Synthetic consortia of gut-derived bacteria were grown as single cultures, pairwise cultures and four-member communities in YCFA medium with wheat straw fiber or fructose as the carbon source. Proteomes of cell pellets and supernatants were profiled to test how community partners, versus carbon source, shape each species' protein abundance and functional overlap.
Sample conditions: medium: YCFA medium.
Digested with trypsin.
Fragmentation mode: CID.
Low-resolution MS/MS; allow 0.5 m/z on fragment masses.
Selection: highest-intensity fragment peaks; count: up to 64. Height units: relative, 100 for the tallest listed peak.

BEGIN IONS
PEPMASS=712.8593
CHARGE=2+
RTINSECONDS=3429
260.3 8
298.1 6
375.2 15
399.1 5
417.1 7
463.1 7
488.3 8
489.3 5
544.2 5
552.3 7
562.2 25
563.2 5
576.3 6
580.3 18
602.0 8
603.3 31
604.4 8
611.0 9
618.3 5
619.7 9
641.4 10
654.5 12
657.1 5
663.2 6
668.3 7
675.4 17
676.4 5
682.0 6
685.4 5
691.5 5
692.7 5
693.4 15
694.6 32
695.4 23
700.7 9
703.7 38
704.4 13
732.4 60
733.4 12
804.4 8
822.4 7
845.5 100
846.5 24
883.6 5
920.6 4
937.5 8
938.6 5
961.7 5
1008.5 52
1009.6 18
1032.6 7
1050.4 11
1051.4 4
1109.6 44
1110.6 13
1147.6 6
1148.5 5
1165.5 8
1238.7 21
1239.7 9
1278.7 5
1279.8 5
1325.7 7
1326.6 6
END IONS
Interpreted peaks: y2 +LK (260.3); y3 +D (375.2); y4 +I (488.3); y5 +D (603.3); y6 +E (732.4); y7 +L (845.5); y8 +Y (1008.5); y9 +T (1109.6); y10 +E (1238.7); y10^2 (619.7); y11 +S (1325.7); y11^2 (663.2); b4 (417.1); b5 +Y (580.3); b6 +L (693.4); b7 +E (822.4); b8 +D (937.5); b9 +I (1050.4); b10 +D (1165.5); b11 +L (1278.7); y10-18^2 (611.0); y11-18^2 (654.5); b3-18 (298.1); b4-18 (399.1); b5-18 (562.2); b6-18 (675.4); b7-18 (804.4); b9-18 (1032.6); b10-18 (1147.6); a5 (552.3); precursor-18^2 (703.7); y5 iso1 (604.4); b6-18 iso1 (676.4); y6 iso1 (733.4); y7 iso1 (846.5); b8 iso1 (938.6); y8 iso1 (1009.6); b9 iso1 (1051.4); y9 iso1 (1110.6); b10-18 iso1 (1148.5); y10 iso1 (1239.7); y11 iso1 (1326.6)
Suggested sequence: VSETYLEDIDLK (confidence 99%)
Modified residues: none
Chemical formula: C63H101N13O24
Theoretical neutral mass: 1423.7082 Da
Mass error: -2.9 ppm
Intensity explained: 79%
Organism: Butyrivibrio fibrisolvens
Residues the ladder does not order: none